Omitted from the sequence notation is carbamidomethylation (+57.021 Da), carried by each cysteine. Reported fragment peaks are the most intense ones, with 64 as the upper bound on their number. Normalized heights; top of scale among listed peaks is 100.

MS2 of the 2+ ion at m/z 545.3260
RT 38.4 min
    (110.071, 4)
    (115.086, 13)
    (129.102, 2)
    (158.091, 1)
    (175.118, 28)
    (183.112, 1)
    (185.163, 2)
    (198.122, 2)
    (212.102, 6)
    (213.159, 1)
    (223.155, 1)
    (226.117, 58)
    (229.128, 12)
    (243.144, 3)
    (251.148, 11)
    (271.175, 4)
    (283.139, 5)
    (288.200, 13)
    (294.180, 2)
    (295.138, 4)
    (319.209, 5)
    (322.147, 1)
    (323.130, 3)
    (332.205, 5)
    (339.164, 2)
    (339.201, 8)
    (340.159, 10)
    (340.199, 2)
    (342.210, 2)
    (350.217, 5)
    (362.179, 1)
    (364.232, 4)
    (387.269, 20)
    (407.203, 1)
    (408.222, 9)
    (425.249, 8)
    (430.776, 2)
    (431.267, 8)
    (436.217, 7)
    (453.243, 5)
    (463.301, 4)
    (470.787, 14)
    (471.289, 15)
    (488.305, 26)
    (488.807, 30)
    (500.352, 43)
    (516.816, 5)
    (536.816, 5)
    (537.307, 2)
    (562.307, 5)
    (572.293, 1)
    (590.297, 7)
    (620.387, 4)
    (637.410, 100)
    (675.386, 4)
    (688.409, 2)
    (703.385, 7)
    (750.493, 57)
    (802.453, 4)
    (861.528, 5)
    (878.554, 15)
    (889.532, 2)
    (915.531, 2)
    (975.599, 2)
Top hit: GGPQLHLVIR
Confidence: 99%
Modifications: none
Elemental formula: C49H84N16O12
Calculated mass: 1088.6455 Da
Matched intensity: 85%
Bonds covered: 9 of 9
From protein: PDZ domain-containing protein MAGIX (MAGIX, Q9H6Y5)
Position in protein: 197-206
Protein's organism: Homo sapiens
Residues whose order the peaks leave open: none
Identified fragments:
ion	m/z
y5	637.410
internal PQ	226.117
y6	750.493
y4	500.352
y8++ 13C	488.807
y1	175.118
y8++	488.305
y3	387.269
y7	878.554
y2	288.200
internal LH	251.148
b4	340.159
y7-NH3++	431.267
internal PQL	339.201
a5	425.249
b7	703.385
b6	590.297
b5-NH3	436.217
b3	212.102
b5	453.243
internal GPQ	283.139
a6	562.307
y7-NH3	861.528
y9++	516.816
y5++	319.209
parent-NH3++	536.816
internal HLV	350.217
internal LHL	364.232
internal LHLV	463.301
imm(H)	110.071
a7	675.386
y5-NH3	620.387
b8	802.453
y2-NH3	271.175
b4-NH3	323.130
b9	915.531
internal PQ-CO	198.122
y8	975.599
internal PQLHLV	688.409
internal LV-CO	185.163
internal LH-CO	223.155
y1-NH3	158.091
b6-H2O	572.293
b4-H2O	322.147
internal LV	213.159

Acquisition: The analysed material came from Homo sapiens. Tandem mass spectra were obtained by HCD.